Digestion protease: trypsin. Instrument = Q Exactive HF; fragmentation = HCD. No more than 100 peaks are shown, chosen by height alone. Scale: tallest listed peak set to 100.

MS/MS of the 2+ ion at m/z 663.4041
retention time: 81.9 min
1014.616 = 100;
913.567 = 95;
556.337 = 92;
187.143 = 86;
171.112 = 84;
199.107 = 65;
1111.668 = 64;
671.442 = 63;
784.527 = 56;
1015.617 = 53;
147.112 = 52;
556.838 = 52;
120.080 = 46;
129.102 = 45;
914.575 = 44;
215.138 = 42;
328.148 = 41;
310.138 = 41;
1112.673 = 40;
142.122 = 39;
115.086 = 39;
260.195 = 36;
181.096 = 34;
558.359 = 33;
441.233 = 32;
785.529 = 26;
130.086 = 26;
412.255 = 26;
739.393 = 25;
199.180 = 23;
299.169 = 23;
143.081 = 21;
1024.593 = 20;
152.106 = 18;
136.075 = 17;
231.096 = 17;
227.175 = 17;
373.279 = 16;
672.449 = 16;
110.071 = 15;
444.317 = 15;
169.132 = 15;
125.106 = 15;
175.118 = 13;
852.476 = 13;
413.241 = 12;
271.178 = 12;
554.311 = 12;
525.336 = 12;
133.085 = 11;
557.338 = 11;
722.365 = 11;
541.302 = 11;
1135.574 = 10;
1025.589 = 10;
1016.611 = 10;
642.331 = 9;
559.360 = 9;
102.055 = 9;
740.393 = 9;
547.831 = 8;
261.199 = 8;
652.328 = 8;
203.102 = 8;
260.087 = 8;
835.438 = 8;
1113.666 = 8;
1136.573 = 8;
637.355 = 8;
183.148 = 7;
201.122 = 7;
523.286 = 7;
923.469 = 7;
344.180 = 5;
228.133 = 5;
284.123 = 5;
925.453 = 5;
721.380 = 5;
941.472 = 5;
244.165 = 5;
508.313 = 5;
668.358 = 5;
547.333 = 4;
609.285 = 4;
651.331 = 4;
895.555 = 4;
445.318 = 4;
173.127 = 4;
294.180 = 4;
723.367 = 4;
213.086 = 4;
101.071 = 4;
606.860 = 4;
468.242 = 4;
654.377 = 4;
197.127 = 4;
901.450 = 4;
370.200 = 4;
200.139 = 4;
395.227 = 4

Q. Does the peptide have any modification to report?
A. No modification to report.

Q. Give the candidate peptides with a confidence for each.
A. LTPTELLNALLK (almost certain)

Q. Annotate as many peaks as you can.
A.
- y1 +K, 147.112
- y2 +L, 260.195
- y3 +L, 373.279
- y4 +A, 444.317
- y5 +N, 558.359
- y6 +L, 671.442
- y7 +L, 784.527
- y8 +E, 913.567
- y9 +T, 1014.616
- y10 +P, 1111.668
- y10^2+, 556.337
- y11^2+ +T, 606.860
- b2 +LT, 215.138
- b4 +PT, 413.241
- y1-18, 129.102
- y1-17, 130.086
- y8-18, 895.555
- y10-18^2+, 547.333
- b2-18, 197.127
- b3-18, 294.180
- b4-18, 395.227
- b6-18, 637.355
- a2, 187.143
- int TP-28, 171.112
- int TP-18, 181.096
- int TP, 199.107
- int LL-28, 199.180
- int LN-28, 200.139
- int TE-28, 203.102
- int TE-18, 213.086
- int LL, 227.175
- int LN, 228.133
- int TE, 231.096
- int LNA, 299.169
- int PTE-18, 310.138
- int PTE, 328.148
- int TEL, 344.180
- int LLNA, 412.255
- int PTEL, 441.233
- int PTELLN, 668.358
- immonium E, 102.055
- y2 13C, 261.199
- y4 13C, 445.318
- y10^2+ 13C, 556.838
- y10^2+ 13C2, 557.338
- y5 13C, 559.360
- y6 13C, 672.449
- y7 13C, 785.529
- y8 13C, 914.575
- y9 13C, 1015.617
- y9 13C2, 1016.611
- y10 13C, 1112.673